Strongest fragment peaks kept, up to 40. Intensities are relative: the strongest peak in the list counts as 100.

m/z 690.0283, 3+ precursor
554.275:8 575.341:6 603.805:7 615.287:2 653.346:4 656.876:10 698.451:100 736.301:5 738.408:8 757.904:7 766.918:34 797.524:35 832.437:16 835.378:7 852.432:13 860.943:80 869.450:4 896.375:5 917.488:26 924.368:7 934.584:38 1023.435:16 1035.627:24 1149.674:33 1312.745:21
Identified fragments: 575.34 (y10^2+); 656.88 (y11^2+); 698.45 (y6); 738.41 (y12^2+); 757.90 (y13-H2O^2+); 766.92 (y13^2+); 797.52 (y7); 832.44 (y14^2+); 852.43 (y15-NH3^2+); 860.94 (y15^2+); 917.49 (y16^2+); 934.58 (y8); 1035.63 (y9); 1149.67 (y10); 1312.75 (y11)
Sequences that fit: {"SFIGMGYYNTHVPTVILR": "99%"}
Modified residues: none; Molecular formula: C96H146N24O25S; Calculated mass: 2067.0612 Da; Intensity explained: 87%; Backbone bonds with an ion: 11 of 17; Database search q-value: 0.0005

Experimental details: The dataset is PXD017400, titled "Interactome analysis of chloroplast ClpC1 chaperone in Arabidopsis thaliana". Sample from Arabidopsis thaliana. The digestion used trypsin. Mass spectrometer used: Q Exactive.